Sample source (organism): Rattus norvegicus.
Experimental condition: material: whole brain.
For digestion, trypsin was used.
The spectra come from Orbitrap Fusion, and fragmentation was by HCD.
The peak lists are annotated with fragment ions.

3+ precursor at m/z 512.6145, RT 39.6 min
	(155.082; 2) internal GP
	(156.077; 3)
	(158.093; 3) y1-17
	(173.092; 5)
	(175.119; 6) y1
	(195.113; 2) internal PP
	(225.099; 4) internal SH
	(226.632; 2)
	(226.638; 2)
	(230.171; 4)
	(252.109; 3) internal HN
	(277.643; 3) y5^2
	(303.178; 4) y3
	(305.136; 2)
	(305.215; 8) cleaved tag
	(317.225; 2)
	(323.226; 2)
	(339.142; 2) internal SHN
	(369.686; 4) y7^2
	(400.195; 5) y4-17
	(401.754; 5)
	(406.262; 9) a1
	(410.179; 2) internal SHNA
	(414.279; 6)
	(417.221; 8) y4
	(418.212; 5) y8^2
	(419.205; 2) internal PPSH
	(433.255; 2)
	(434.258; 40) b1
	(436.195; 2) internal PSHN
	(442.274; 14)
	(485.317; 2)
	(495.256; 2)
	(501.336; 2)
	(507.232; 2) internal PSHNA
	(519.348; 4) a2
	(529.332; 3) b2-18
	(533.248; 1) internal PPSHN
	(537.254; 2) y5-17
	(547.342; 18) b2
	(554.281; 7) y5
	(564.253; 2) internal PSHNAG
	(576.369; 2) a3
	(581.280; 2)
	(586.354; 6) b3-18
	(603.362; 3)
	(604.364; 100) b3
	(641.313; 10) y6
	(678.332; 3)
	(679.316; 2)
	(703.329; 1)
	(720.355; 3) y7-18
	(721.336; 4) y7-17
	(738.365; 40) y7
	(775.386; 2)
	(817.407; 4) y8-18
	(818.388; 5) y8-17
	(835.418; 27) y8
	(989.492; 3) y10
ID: [+304.2071]-ELGPPPSHNAGR (99%)
Modifications: a TMTpro tag on the N-terminus
Molecular formula: C60[13C]7H107N19[15N]2O20
Monoisotopic mass: 1534.8177 Da
Precursor error: +2.6 ppm
Backbone bonds with an ion: 10 of 11
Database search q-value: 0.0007
Organism: Rattus norvegicus
Observed mass: 1534.822 Da